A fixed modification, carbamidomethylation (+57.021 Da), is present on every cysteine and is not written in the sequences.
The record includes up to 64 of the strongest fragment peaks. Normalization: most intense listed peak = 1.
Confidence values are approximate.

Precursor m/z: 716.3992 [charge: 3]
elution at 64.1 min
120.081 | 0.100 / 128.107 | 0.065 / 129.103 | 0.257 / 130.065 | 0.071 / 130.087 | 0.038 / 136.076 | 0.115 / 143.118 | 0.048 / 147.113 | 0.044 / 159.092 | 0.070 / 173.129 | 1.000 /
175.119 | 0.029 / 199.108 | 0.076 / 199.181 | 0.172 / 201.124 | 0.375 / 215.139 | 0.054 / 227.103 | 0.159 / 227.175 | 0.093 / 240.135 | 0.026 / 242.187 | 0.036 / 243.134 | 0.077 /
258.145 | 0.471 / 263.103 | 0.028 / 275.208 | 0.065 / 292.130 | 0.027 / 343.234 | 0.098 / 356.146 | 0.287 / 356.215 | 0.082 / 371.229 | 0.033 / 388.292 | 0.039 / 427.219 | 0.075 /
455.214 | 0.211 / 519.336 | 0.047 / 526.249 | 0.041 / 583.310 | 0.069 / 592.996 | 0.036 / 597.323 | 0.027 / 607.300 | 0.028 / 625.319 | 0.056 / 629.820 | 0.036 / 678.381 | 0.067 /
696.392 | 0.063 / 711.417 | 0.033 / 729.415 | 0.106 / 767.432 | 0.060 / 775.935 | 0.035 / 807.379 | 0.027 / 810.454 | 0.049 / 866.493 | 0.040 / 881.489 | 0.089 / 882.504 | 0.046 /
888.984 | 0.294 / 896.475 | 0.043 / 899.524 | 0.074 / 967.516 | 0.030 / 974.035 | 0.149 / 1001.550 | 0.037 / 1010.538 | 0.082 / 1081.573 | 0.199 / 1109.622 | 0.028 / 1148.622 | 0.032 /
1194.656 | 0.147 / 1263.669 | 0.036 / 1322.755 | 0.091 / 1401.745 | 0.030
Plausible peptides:
  TVGLPEEVKIAEAYQMLKK, probability 99%
Mods: none | Precursor error: +2.3 ppm | Share of listed intensity explained: 72% | Cleavages seen: 15 of 18 | Source protein: ADP-ribosylation factor-binding protein GGA1 (GGA1, Q9UJY5) | Protein positions: 123-141 | Neutral mass: 2146.176 Da | Order not shown by the fragments: T1-V2, P5-E6, Y14-Q15
Ions assigned: y1 +K (147.11) | y2 +K (275.21) | y3 +L (388.29) | y4 +M (519.34) | y6 +YQ (810.45) | y7 +A (881.49) | y8 +E (1010.54) | y9 +A (1081.57) | y10 +I (1194.66) | y11 +K (1322.76) | y12^2 +V (711.42) | y13^2 +E (775.94) | y15^2 +PE (888.98) | y17^2 +GL (974.04) | b2 +TV (201.12) | b3 +G (258.15) | b4 +L (371.23) | b6 +PE (597.32) | y1-H2O (129.10) | y1-NH3 (130.09) | b3-H2O (240.14) | a2 (173.13) | a4 (343.23) | int PE-CO (199.11) | int PE (227.10) | int KI (242.19) | int YQ (292.13) | int PEE (356.15) | int PEEV (455.21) | int PEEVK (583.31) | int PEEVKI (696.39) | immonium Y (136.08)

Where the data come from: Material from Homo sapiens was analysed. The fragmentation method was HCD.